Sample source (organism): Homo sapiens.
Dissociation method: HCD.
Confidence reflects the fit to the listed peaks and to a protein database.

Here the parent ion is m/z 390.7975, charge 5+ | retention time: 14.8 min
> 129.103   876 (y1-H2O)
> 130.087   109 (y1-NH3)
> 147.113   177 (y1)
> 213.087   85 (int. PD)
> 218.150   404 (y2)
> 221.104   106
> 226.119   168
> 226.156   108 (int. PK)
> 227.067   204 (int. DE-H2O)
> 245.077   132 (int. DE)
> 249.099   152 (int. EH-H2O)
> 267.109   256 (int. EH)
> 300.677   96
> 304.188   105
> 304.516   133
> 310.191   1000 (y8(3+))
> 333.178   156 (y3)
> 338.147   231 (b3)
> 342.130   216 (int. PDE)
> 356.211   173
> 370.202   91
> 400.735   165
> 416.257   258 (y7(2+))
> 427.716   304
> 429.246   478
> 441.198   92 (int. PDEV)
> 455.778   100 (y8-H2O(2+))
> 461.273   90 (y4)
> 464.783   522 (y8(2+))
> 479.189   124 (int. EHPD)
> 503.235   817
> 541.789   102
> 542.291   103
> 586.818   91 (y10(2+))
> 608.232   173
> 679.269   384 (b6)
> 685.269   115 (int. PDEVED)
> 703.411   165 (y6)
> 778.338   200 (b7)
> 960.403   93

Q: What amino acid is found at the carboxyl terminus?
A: Lysine, i.e. K.

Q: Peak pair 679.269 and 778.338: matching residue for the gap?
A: The gap equals 99.069 and corresponds to valine (V), which has a residue mass of 99.068.

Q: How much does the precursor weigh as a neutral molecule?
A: 1948.951 Da, the result of (m/z minus 1.00728) times 5.

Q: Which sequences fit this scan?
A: AEHPDEVEDPKNKKDAK [high]

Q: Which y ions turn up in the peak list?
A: y1, y2, y3, y4, y6, y7, y8 and y10.

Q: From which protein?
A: Small acidic protein (SMAP, O00193), residues 154 to 170.

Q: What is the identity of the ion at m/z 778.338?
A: What appears at m/z 778.338 is b7, namely the first 7 residues (AEHPDEV), charge 1+.

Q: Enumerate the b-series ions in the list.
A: b3, b6 and b7.